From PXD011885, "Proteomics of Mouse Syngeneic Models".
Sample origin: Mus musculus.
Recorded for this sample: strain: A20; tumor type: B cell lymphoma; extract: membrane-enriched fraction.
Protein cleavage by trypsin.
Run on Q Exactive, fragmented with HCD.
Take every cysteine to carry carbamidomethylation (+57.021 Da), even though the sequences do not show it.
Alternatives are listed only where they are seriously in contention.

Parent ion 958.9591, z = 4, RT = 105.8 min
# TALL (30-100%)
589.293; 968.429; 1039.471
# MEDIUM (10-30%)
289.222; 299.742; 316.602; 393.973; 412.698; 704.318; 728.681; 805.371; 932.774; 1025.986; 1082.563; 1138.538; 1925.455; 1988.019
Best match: QFCHTVGYPCVVRPSYVLSGAAMNVAYTDGDLER
P(correct): 0.60
Interpreted peaks:
- 589.293: y5
- 704.318: y6
- 805.371: y7
- 968.429: y8
- 1039.471: y9
- 1138.538: y10
- 1025.986: b17++